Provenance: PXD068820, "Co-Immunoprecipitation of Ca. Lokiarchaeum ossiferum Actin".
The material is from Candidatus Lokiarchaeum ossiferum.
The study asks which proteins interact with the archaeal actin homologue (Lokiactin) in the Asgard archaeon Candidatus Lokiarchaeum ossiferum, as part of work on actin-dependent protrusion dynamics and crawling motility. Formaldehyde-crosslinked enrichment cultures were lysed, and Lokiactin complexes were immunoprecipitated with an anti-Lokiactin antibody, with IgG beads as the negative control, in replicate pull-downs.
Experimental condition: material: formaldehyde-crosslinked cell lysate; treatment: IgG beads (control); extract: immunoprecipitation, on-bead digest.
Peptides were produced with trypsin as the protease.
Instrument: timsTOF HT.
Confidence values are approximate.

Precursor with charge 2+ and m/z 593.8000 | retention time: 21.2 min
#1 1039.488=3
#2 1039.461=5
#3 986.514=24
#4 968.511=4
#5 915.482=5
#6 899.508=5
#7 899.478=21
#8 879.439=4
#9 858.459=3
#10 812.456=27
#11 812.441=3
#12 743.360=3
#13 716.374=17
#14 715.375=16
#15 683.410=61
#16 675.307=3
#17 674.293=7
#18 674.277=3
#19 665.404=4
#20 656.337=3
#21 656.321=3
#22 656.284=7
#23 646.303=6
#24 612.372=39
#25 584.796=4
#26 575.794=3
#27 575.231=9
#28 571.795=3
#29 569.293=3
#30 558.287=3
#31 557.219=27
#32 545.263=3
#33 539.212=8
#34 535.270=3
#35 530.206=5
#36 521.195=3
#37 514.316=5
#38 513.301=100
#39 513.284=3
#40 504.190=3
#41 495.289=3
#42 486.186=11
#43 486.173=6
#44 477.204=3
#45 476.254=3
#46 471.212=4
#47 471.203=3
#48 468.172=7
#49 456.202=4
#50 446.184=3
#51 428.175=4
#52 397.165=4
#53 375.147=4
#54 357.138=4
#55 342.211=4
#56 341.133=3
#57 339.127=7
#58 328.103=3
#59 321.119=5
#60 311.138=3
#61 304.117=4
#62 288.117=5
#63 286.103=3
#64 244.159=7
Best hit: EASSEAVPATPK 99%
Modifications: none | Mass error: -1.9 ppm | Bond coverage: 6 of 11 | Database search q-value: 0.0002 | Neutral mass: 1185.585 Da
Marked peaks: b3 = 288.117, y7^2+ = 342.211, b4-H2O = 357.138, b4 = 375.147, b5-H2O = 486.186, y5-H2O = 495.289, b5 = 504.190, y5 = 513.301, b6-H2O = 557.219, b6 = 575.231, prec-H2O^2+ = 584.796, y6 = 612.372, a7 = 646.303, b7-H2O = 656.284, y7-H2O = 665.404, b7 = 674.293, y7 = 683.410, y8 = 812.456, y9 = 899.478, y10-H2O = 968.511, y10 = 986.514